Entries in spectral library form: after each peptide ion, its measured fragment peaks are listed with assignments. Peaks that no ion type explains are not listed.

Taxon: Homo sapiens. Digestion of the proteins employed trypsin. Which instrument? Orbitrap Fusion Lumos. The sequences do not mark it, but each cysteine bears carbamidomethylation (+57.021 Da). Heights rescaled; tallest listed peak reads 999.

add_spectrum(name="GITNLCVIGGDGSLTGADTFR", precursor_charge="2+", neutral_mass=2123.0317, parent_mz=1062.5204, mz=np.array([175.118,216.097,228.135,254.149,272.159,329.181,368.193,369.176,373.191,386.202,423.235,471.292,482.263,499.288,538.265,642.293,666.319,730.391,741.361,758.383,767.366,880.461,968.476,1024.505,1139.538,1196.556,1253.573,1348.659,1366.657,1465.723,1625.763]), intensity=np.array([55,101,31,37,41,93,45,36,45,70,213,47,55,108,73,63,140,33,71,69,110,45,32,384,95,186,999,37,557,258,278]), ann=["y1","int(TN)","int(NL)","b3-H2O","b3","int(ITN)","b4-H2O","b4-NH3","int(LCV)","b4","y3","a5","b5-NH3","b5","y4","b6-NH3","y6","a7","b7-NH3","b7","y7","y8","b10-NH3","y10","y11","y12","y13","y14-H2O","y14","y15","y16"])
Confidence: 99%

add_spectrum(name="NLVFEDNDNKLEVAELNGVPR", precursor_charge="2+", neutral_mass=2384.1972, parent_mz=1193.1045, mz=np.array([200.138,228.133,272.170,327.201,428.257,474.269,784.427,855.468,954.531,1030.004,1083.575,1184.580,1196.660,1438.793,1667.869,1782.889]), intensity=np.array([556,788,614,742,314,252,512,868,554,305,999,510,791,673,292,337]), ann=["a2","b2","y2","b3","y4","b4","y7","y8","y9","y18++","y10","parent-NH3++","y11","y13","y15","y16"])
Confidence: 99%

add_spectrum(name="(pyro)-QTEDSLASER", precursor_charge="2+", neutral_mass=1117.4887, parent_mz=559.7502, mz=np.array([173.128,175.118,185.090,195.075,201.123,203.065,213.085,227.065,245.075,287.133,304.160,324.118,342.129,391.192,444.217,457.157,462.230,526.177,544.188,575.314,639.264,662.346,759.360,777.374]), intensity=np.array([56,260,98,56,53,62,103,65,104,44,96,135,130,551,63,123,999,239,225,369,70,428,85,266]), ann=["int(SL-CO)","y1","a2","b2-H2O","int(SL)","int(DS)","b2","int(ED-H2O)","int(ED)","y2-NH3","y2","b3-H2O","b3","y3","y4-H2O","b4","y4","b5-H2O","b5","y5","b6-H2O","y6","y7-H2O","y7"])
Confidence: 99%